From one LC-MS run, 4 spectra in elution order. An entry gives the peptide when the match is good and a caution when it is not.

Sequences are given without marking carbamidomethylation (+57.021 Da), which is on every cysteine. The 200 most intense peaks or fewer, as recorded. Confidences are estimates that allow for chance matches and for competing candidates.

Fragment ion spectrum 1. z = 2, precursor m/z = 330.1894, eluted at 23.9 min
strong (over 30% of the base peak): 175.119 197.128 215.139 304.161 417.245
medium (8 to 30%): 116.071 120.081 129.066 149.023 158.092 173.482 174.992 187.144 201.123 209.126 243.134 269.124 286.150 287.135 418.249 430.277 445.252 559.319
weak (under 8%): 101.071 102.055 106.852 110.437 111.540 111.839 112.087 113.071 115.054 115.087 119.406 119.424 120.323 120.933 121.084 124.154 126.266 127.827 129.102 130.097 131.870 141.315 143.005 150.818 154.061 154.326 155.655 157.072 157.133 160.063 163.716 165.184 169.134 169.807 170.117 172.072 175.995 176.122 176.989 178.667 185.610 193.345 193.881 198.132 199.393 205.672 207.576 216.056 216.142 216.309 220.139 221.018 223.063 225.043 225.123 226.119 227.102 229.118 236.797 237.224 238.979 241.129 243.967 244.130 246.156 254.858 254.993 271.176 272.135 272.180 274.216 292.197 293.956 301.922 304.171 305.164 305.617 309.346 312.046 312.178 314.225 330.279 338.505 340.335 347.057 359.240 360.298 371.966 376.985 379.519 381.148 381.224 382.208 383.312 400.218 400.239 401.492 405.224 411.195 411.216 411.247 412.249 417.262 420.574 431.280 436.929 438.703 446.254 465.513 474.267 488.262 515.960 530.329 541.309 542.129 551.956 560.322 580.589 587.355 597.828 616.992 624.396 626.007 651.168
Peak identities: nothing assigned
Leading candidate: no peptide assigned

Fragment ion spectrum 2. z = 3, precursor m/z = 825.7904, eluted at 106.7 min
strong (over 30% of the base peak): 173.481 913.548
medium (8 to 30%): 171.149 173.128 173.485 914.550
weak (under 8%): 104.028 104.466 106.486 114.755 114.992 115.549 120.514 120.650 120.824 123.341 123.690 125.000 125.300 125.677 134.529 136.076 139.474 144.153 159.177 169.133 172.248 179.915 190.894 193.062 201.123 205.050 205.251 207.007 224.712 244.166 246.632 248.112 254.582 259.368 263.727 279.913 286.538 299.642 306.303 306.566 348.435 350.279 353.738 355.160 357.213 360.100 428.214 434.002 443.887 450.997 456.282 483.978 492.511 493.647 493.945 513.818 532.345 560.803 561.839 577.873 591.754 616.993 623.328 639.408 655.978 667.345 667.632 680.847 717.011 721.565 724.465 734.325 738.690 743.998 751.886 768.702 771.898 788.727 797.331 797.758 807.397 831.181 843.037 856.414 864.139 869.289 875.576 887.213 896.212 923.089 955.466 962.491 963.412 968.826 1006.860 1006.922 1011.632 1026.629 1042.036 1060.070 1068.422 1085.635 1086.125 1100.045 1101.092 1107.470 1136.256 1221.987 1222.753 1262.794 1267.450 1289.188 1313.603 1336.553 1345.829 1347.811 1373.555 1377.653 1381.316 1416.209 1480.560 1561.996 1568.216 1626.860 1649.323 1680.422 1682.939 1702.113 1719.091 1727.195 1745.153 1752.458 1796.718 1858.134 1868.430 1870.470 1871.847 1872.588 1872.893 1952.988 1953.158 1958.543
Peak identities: nothing assigned
Leading candidate: not identified

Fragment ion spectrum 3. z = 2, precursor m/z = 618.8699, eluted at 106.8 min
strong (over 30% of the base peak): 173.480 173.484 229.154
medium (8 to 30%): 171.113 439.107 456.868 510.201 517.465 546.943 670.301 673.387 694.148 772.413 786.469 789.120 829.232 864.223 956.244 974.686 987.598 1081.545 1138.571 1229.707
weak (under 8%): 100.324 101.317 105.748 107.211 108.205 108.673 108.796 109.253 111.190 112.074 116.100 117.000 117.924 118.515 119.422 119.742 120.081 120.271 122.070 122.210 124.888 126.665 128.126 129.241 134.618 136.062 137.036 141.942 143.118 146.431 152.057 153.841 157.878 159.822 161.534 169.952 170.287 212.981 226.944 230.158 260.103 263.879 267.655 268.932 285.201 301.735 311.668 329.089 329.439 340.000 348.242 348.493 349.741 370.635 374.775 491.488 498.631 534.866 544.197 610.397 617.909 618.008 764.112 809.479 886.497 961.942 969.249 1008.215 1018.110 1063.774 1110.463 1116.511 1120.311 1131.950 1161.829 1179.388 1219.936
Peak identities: nothing assigned
Leading candidate: not identified

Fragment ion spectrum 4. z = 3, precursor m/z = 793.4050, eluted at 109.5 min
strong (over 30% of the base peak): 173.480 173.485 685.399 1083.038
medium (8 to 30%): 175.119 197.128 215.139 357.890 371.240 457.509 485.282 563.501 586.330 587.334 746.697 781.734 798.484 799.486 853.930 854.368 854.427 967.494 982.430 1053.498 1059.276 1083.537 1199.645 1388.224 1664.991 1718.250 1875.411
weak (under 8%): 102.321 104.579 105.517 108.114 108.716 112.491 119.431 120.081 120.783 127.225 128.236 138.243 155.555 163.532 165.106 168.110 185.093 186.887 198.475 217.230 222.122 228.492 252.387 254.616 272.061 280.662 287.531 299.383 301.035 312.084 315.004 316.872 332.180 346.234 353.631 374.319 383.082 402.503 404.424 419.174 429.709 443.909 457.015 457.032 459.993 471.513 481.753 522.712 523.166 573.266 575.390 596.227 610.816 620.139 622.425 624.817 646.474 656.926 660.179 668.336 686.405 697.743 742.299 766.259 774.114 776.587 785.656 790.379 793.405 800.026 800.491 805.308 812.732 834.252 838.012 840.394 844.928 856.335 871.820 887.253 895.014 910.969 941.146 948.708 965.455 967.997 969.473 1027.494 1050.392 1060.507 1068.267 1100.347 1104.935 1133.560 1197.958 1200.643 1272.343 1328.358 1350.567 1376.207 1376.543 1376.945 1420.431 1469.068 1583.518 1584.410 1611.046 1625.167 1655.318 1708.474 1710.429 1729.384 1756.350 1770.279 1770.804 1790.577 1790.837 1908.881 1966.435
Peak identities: nothing assigned
Leading candidate: unidentified

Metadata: Species of origin: Chlamydomonas reinhardtii. Sample details: material: soluble secretome of mating gametes; extract: SDS-PAGE gel slice, tryptic digest. Peptides were produced with trypsin as the protease. The peptide ions were fragmented by HCD; the mass spectrometer was Orbitrap Fusion.